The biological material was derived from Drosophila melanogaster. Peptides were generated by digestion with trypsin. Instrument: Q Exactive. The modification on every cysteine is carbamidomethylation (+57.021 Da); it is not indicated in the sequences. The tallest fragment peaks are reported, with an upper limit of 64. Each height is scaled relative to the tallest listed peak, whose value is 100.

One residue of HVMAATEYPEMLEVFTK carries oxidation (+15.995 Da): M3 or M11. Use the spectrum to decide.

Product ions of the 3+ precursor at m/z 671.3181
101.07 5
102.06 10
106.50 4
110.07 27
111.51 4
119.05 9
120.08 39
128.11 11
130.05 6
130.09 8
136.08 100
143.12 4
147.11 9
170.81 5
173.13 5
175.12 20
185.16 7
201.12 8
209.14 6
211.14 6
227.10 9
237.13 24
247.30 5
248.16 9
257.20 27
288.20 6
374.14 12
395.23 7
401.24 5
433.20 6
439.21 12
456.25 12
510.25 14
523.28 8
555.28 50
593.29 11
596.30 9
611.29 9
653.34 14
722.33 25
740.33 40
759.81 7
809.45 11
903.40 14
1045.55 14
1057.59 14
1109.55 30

For y9^2 at 555.28, b7 at 740.33 and y9 at 1109.55, M11 gives a match and placement on M3 gives none. Modified at M11: HVMAATEYPEM(ox)LEVFTK.

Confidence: 0.99
Peak labels:
102.06 → immonium E
110.07 → immonium H
120.08 → immonium F
130.09 → y1-NH3
136.08 → immonium Y
147.11 → y1
209.14 → a2
227.10 → internal-PE
237.13 → b2
248.16 → y2
395.23 → y3
439.21 → b4
510.25 → b5
555.28 → y9^2
593.29 → b6-H2O
611.29 → b6
722.33 → b7-H2O
740.33 → b7
903.40 → b8
1045.55 → y9-CH4SO
1109.55 → y9